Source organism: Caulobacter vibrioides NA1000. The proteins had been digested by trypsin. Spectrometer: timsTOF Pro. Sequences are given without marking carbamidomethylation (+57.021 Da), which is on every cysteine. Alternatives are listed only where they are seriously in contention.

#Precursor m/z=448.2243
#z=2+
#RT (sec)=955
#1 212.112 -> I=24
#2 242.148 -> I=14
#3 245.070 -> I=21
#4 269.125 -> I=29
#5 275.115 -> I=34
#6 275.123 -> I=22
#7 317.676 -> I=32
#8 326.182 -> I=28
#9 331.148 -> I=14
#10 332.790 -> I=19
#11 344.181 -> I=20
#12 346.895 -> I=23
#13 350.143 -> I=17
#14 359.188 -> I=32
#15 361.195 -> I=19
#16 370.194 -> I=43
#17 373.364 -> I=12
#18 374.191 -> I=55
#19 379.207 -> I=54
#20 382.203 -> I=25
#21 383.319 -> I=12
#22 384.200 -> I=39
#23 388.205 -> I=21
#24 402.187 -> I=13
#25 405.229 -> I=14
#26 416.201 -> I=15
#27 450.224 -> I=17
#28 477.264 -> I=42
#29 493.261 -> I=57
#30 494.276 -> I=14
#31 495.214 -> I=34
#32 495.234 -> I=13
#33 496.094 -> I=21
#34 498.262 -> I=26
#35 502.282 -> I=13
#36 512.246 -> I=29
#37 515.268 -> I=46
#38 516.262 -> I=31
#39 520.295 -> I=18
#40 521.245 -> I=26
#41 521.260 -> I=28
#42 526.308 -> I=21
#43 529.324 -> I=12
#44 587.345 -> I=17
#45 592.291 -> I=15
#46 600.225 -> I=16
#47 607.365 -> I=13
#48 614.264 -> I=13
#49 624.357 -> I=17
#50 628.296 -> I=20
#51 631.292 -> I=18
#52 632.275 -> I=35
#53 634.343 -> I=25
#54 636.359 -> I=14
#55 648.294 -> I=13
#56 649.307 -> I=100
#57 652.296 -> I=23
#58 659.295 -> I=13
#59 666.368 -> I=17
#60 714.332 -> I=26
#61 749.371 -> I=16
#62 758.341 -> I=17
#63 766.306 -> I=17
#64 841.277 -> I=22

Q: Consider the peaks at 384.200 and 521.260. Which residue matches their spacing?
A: It works out to 137.060, which fits histidine (H) (residue mass 137.059).

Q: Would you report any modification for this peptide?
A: No modification to report.

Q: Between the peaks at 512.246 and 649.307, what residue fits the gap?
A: Observed 137.061, residue mass 137.059, matched to histidine (H).

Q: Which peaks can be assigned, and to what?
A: 317.676 = b5^2 | 374.191 = int VHH | 379.207 = int HLQ | 384.200 = b3 | 388.205 = int HHL | 493.261 = a4 | 495.214 = y4-NH3 | 512.246 = y4 | 516.262 = int HHLQ | 521.260 = b4 | 631.292 = y5-H2O | 632.275 = y5-NH3 | 634.343 = b5 | 649.307 = y5

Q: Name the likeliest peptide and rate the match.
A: FVHHLQD
Assignment confidence: highly likely